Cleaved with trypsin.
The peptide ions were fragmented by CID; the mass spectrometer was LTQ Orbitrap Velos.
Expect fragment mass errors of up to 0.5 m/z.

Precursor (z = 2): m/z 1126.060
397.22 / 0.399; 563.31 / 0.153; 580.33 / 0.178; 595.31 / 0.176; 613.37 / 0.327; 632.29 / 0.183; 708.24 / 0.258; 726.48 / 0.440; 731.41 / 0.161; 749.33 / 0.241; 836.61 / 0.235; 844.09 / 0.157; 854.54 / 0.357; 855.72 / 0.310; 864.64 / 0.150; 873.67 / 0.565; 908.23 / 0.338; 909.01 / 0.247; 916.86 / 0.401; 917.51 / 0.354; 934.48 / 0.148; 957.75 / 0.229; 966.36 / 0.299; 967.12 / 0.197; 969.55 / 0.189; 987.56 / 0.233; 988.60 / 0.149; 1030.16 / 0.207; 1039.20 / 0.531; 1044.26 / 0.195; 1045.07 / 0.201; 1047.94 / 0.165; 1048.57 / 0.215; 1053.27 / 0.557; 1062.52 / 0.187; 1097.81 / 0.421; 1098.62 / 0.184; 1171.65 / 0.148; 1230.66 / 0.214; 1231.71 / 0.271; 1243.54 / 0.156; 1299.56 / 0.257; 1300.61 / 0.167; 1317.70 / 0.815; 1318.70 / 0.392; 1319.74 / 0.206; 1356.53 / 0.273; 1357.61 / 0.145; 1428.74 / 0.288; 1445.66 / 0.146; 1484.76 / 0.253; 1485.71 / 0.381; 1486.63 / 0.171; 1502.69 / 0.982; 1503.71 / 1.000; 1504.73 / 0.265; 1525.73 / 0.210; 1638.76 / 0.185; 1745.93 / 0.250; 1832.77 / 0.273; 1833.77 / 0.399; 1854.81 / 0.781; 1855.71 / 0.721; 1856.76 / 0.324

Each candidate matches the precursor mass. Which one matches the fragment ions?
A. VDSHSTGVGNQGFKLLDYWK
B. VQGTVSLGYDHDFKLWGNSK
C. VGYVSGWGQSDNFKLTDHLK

C, sequence VGYVSGWGQSDNFKLTDHLK. How many b and y ions does each candidate match? 2 for A, 2 for B and 21 for C.

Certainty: 0.99
Peaks accounted for: 397.22 (y3), 613.37 (y5), 726.48 (y6), 854.54 (y7), 1230.66 (y10), 1317.70 (y11), 1445.66 (y12), 1502.69 (y13), 1745.93 (y15), 873.67 (y15^2), 1832.77 (y16), 916.86 (y16^2), 1047.94 (y18^2), 563.31 (b6), 749.33 (b7), 934.48 (b9), 1525.73 (b14), 1638.76 (b15), 1854.81 (b17), 1053.27 (b19^2), 595.31 (y5-18), 1428.74 (y12-17), 1484.76 (y13-18), 1485.71 (y13-17), 864.64 (y15-18^2), 731.41 (b7-18), 1318.70 (y11 13C), 1486.63 (y13-17 13C), 1503.71 (y13 13C), 1855.71 (b17 13C)